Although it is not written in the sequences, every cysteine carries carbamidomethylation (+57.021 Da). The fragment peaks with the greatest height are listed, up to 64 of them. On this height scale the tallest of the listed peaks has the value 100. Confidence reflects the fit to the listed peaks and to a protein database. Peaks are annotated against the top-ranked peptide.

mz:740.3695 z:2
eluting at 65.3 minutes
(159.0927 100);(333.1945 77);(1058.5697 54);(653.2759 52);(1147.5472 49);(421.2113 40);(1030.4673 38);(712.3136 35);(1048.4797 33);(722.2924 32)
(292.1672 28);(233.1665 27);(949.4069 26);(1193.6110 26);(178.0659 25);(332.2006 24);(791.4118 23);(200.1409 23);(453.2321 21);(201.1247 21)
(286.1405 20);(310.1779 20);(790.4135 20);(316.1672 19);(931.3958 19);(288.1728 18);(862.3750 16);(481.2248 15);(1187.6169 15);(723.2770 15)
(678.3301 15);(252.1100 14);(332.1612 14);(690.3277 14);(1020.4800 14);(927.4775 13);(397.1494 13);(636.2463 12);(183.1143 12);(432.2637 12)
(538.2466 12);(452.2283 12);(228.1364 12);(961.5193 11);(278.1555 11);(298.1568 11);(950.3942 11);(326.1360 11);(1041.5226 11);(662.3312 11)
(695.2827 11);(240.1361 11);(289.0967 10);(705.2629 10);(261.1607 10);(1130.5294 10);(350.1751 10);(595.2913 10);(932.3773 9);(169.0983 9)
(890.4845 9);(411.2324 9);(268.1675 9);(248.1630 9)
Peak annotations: 159.0927 imm(W); 183.1143 a2; 200.1409 int. IN-CO; 228.1364 int. IN; 252.1100 int. NH; 316.1672 y2-NH3; 326.1360 b3; 333.1945 y2; 397.1494 int. HGDS; 421.2113 b4-H2O; 432.2637 y3; 662.3312 a6; 690.3277 b6; 790.4135 y7; 862.3750 b8; 927.4775 y8; 931.3958 b9-H2O; 932.3773 b9-NH3; 949.4069 b9; 1020.4800 a10; 1030.4673 b10-H2O; 1041.5226 y9; 1048.4797 b10; 1130.5294 b11-NH3; 1147.5472 b11
Putative peptide: [Glu->pyro-Glu]-EVDINHGDSVVWK, probability 60%
Measured neutral mass: 1478.724 Da

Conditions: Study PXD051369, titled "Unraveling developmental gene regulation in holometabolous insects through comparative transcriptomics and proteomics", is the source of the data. Sample: Bombyx mori. Sample details: material: whole animal; time: egg, freshly laid (white); stage: egg. Cleavage enzyme: trypsin. Mass spectrometer: Orbitrap Exploris 480. Fragmentation method: HCD.